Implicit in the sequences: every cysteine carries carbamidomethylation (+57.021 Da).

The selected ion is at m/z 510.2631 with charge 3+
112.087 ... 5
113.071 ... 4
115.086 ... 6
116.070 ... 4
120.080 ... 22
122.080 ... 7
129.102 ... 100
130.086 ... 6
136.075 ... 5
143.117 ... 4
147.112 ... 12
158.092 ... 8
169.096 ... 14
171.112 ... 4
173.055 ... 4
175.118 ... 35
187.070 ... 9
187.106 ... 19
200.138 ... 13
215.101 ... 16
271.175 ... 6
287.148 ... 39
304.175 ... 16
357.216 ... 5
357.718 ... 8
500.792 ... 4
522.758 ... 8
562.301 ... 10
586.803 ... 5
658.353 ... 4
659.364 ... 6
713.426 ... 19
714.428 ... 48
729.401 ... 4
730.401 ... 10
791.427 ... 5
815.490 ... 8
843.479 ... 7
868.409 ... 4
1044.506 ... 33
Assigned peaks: y1 +K (147.112); y5 (562.301); y10 (1044.506); y10++ (522.758); y11++ +K (586.803); b2 +VD (215.101); b9 (868.409); y1-H2O (129.102); y1-NH3 (130.086); a2 (187.106); AAK internal (271.175)
Proposed sequence: VDAAKPGDNVGMNIK [0.90]
Chemical formula: C64H109N19O22S
Precursor error: -2.7 ppm
Intensity explained: 40%
Bond coverage: 6 of 14
Measured neutral mass: 1527.767 Da

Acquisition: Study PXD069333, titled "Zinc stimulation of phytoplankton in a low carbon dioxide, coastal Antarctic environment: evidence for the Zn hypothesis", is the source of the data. Recorded for this sample: organism: marine phytoplankton community (marine metagenome); material: seawater particulate biomass on GFF filter; setting: coastal Antarctic surface ocean, shipboard incubation; treatment: iron. Proteins were cut into peptides with trypsin. The instrument in this experiment was Orbitrap Fusion.